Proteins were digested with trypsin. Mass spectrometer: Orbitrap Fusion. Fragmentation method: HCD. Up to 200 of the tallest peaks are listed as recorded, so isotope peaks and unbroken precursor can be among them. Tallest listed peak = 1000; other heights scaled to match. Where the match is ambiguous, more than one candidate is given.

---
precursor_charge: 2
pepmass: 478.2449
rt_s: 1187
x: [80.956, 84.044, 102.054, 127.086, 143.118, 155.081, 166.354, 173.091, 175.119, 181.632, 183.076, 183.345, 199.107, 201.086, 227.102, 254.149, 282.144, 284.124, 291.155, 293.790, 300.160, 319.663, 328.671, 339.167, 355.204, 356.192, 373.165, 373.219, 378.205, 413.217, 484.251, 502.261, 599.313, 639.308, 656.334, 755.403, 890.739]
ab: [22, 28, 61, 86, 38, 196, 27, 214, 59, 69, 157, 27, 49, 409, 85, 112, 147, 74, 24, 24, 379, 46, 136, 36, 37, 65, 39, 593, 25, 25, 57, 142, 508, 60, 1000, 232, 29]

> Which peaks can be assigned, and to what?
84.044 [imm. E-H2O] | 102.054 [a1+] | 127.086 [internal GP-CO] | 155.081 [internal GP] | 173.091 [a2+] | 175.119 [y1+] | 183.076 [b2-H2O+] | 199.107 [internal PT] | 201.086 [b2+] | 227.102 [internal PE] | 254.149 [internal VGP] | 282.144 [b3-H2O+] | 284.124 [internal GPE] | 291.155 [y5-H2O++] | 319.663 [y6-H2O++] | 328.671 [y6++] | 339.167 [b4-H2O+] | 355.204 [y3-H2O+] | 356.192 [y3-NH3+] | 373.219 [y3+] | 378.205 [y7++] | 484.251 [y4-H2O+] | 502.261 [y4+] | 599.313 [y5+] | 639.308 [y6-NH3+] | 656.334 [y6+] | 755.403 [y7+]

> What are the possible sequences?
{"EAVGPEPTR": "99%"}

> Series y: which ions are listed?
y1, y3, y4, y5, y6 and y7.